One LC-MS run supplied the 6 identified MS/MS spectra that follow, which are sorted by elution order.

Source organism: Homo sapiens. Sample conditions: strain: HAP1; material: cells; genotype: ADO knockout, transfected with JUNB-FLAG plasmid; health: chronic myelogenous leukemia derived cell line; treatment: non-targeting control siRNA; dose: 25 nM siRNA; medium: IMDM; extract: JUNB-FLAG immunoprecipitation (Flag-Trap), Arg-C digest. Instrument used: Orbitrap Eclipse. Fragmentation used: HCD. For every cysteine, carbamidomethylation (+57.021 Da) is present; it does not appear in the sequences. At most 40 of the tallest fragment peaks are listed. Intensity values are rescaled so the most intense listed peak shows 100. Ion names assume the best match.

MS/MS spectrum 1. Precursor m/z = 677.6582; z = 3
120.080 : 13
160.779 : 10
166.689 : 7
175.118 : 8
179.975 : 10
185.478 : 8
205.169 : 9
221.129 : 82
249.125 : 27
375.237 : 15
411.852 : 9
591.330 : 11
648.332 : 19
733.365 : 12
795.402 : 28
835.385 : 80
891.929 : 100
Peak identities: 175.118 (y1 +R); 375.237 (y3 +SL); 648.332 (y6 +GTD); 795.402 (y7 +F); 835.385 (y14²⁺); 891.929 (y15²⁺ +I); 249.125 (b2 +TF); 221.129 (a2); 120.080 (Imm-F)
Peptide call: TFISQERDCVFGTDSLR (0.90)
Calculated mass: 2029.9527 Da

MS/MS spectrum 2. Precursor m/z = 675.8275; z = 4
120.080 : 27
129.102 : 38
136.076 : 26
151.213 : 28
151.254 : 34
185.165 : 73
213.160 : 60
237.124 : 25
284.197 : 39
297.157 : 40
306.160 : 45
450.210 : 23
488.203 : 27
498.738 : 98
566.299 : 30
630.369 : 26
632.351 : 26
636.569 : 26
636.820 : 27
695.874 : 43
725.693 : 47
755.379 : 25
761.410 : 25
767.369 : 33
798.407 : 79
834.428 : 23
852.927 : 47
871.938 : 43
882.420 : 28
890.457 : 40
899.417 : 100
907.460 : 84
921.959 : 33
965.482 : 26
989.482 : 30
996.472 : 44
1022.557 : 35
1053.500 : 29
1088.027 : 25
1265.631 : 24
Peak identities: 488.203 (y4); 899.417 (y8); 450.210 (y8²⁺); 996.472 (y9 +P); 498.738 (y9²⁺); 1053.500 (y10 +G); 630.369 (b5); 761.410 (b6 +M); 890.457 (b7 +E); 695.874 (b11²⁺); 852.927 (b14²⁺ +PCG); 767.369 (y14-H2O²⁺); 120.080 (b2-NH3²⁺); 566.299 (b9-H2O²⁺)
Peptide call: VRFNLMEKMLQPCGPPADKPEEN (0.90)
Calculated mass: 2699.2870 Da

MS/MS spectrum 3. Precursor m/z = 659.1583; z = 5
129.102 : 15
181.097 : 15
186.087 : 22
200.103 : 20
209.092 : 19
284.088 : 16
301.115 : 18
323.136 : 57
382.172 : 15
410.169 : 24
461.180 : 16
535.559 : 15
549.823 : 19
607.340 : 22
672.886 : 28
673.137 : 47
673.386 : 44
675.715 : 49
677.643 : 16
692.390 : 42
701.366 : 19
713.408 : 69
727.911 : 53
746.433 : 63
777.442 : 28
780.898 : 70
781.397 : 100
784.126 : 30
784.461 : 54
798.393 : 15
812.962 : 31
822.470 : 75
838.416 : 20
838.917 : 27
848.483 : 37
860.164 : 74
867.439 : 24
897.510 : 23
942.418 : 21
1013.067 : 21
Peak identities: 549.823 (y10²⁺); 607.340 (y11²⁺ +D); 692.390 (y13²⁺ +GL); 727.911 (y14²⁺ +A); 777.442 (y15²⁺ +V); 812.962 (y16²⁺ +A); 848.483 (y17²⁺ +A); 1013.067 (y20²⁺ +SNK); 675.715 (y20³⁺); 713.408 (y21³⁺ +I); 746.433 (y22³⁺ +V); 784.126 (y23³⁺ +I); 822.470 (y24³⁺ +D); 860.164 (y25³⁺ +I); 942.418 (b9); 209.092 (b2-H2O); 323.136 (b3-H2O); 410.169 (b4-H2O); 200.103 (int(AQ)); 784.461 (y23³⁺ 13C)
Peptide call: EPNSSAQIDIVISNKAAVAGLDKAERAGIPTR (0.90)
Calculated mass: 3290.7583 Da

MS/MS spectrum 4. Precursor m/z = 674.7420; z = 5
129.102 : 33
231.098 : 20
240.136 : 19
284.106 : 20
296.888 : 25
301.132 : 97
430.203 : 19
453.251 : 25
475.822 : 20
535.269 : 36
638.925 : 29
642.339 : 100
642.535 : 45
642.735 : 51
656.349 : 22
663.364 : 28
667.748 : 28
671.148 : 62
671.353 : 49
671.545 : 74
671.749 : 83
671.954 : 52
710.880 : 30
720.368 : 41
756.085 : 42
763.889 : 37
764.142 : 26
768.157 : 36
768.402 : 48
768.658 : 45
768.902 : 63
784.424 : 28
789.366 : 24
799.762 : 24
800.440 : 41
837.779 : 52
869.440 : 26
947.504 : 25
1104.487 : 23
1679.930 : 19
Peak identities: 535.269 (y4); 663.364 (y5 +K); 453.251 (y7²⁺ +LE); 720.368 (y11²⁺); 784.424 (y12²⁺ +K); 756.085 (y18³⁺); 799.762 (y19³⁺ +M); 837.779 (y20³⁺ +N); 301.132 (b2 +YH); 430.203 (b7²⁺); 1104.487 (b9 +NM); 671.148 (p-H2O⁵⁺); 671.353 (p-H2O⁵⁺ 13C)
Peptide call: YHTESLQNMSKQELIKEYLELEKCLSR (0.90)
Calculated mass: 3368.6745 Da

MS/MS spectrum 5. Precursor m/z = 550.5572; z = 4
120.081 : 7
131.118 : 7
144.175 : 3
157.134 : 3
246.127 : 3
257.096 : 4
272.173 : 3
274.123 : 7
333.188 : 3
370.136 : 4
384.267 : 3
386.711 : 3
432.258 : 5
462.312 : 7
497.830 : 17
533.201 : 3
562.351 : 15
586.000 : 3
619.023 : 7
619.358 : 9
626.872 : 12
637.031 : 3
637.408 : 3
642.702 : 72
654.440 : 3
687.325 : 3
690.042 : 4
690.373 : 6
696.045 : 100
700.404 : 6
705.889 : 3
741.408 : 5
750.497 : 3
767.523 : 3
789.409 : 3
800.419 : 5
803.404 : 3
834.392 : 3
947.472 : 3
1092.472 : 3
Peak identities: 272.173 (y2 +PR); 654.440 (y5 +LLR); 767.523 (y6 +L); 384.267 (y6²⁺); 462.312 (y8²⁺ +GV); 497.830 (y9²⁺ +A); 562.351 (y10²⁺ +E); 626.872 (y11²⁺ +E); 700.404 (y12²⁺ +F); 586.000 (y15³⁺ +REA); 619.023 (y16³⁺ +V); 642.702 (y17³⁺ +A); 696.045 (y18³⁺ +C); 274.123 (b2 +IC); 947.472 (b8); 637.408 (y5-NH3); 750.497 (y6-NH3); 246.127 (a2); 120.081 (Imm-F); 619.358 (y16³⁺ 13C)
Peptide call: ICAVREAFEEAGVLLLRPR (0.99)
Calculated mass: 2198.1994 Da

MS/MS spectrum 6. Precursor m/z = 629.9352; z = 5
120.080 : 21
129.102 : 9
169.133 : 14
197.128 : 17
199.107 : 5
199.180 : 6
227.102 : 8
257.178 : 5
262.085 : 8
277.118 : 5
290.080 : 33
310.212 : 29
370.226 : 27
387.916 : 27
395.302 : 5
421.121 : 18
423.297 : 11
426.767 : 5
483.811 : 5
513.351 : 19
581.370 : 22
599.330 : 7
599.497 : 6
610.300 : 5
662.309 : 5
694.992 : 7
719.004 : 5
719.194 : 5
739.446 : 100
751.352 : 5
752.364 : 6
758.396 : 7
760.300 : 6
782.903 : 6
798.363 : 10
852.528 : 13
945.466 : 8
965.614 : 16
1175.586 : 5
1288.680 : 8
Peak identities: 513.351 (y4); 257.178 (y4²⁺); 739.446 (y6 +PE); 370.226 (y6²⁺); 852.528 (y7 +I); 426.767 (y7²⁺); 965.614 (y8 +L); 581.370 (y10²⁺ +PV); 387.916 (y10³⁺); 290.080 (b2 +CE); 421.121 (b3 +M); 760.300 (b6 +PEL); 798.363 (b13²⁺); 662.309 (b16³⁺ +IFE); 262.085 (a2); 169.133 (int(PV-CO)); 197.128 (int(PV)); 199.107 (int(PE-CO)); 227.102 (int(PE)); 277.118 (int(FE)); 310.212 (int(PVL)); 423.297 (int(PVLI)); 120.080 (Imm-F)
Peptide call: CEMPELVQHKLDDIFEPVLIPEPKIR (0.90)
Calculated mass: 3144.6352 Da